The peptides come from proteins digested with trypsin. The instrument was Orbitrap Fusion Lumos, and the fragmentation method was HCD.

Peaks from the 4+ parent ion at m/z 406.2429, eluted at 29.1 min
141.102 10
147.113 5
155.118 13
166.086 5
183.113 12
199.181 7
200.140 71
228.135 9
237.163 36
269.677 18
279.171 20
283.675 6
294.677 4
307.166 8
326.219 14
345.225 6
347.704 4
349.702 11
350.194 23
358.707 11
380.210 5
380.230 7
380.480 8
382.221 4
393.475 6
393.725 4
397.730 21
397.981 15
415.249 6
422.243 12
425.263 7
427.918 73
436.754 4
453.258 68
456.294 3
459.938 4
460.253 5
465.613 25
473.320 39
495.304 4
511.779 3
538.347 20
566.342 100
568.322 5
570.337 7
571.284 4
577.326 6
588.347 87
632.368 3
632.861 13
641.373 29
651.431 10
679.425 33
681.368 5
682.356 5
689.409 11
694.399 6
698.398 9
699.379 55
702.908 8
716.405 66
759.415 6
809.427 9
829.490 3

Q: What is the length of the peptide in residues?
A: A total of 15 residues.

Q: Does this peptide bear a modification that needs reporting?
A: No, nothing to report.

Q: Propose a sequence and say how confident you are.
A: NILPRGAAIQDGRLK, probability 0.99

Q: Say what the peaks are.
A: 147.113 = y1, 200.140 = a2, 228.135 = b2, 237.163 = y4^2, 294.677 = y5^2, 349.702 = y6-H2O^2, 350.194 = y6-NH3^2, 358.707 = y6^2, 382.221 = internal PRGA, 415.249 = y7^2, 427.918 = y12^3, 453.258 = internal PRGAA, 456.294 = y4-NH3, 465.613 = y13^3, 473.320 = y4, 566.342 = internal PRGAAI, 570.337 = y5-H2O, 588.347 = y5, 632.368 = y12-H2O^2, 632.861 = y12-NH3^2, 641.373 = y12^2, 689.409 = y13-NH3^2, 698.398 = y6-H2O, 699.379 = y6-NH3, 716.405 = y6, 829.490 = y7

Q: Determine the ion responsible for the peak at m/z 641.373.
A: m/z: 641.373 | Ion: y12^2 | Description: the last 12 residues (PRGAAIQDGRLK), charge 2+

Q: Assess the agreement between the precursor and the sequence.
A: Error +0.1 ppm vs. calculated m/z 406.2429.

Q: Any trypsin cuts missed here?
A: 2: after R5 and R13.

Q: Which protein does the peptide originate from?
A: Partitioning defective 3 homolog (PARD3, Q8TEW0, Homo sapiens), residues 492 to 506 (shared; other genes: 1).